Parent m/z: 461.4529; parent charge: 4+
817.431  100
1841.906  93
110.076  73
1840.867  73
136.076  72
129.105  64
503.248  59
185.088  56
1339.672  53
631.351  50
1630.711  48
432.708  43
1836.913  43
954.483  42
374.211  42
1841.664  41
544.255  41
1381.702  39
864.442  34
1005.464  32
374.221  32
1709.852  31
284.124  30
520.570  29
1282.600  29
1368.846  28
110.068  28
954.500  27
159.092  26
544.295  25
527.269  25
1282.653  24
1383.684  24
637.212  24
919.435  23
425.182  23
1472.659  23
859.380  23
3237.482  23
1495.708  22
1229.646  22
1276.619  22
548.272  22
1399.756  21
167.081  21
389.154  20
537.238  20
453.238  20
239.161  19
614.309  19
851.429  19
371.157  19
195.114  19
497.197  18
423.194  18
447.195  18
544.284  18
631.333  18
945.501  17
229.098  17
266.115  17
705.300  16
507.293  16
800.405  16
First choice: DPASDQM[Oxidation]QHWKEQRA
Estimated confidence: almost certain, 99%
Chemical formula: C76H115N25O27S | Calculated mass: 1841.8115 Da | Error: -15.7 ppm | Matched intensity: 33% | Bond coverage: 9 of 14 | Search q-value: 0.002 | Order not shown by the fragments: D5-Q8, Q13-A15
Peak labels:
159.092  immonium W
185.088  a2
266.115  b3-H2O
284.124  b3
371.157  b4
374.211  y3
432.708  y14++++
503.248  y4
520.570  y12+++
544.255  y13+++
614.309  y5-NH3
631.351  y5
800.405  y6-NH3
817.431  y6
954.483  y7
1472.659  y11
1495.708  y12-CH4SO
1630.711  y13

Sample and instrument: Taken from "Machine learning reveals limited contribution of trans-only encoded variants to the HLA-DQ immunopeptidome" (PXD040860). Species of origin: Homo sapiens. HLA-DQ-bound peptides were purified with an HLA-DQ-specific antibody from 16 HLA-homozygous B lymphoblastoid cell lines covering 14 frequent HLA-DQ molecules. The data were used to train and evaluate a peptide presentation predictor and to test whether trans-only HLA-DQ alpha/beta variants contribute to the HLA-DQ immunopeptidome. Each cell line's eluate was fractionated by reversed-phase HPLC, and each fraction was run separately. Sample conditions: run type: fraction series; strain: IHW09004; material: HLA-homozygous B lymphoblastoid cells; medium: RPMI with 15% fetal bovine serum and sodium pyruvate; extract: HLA-DQ-bound peptides (SPVL3 antibody affinity eluate); fraction: RP-HPLC fraction 18. The peptides were analyzed without enzymatic digestion. Instrument: TripleTOF 5600.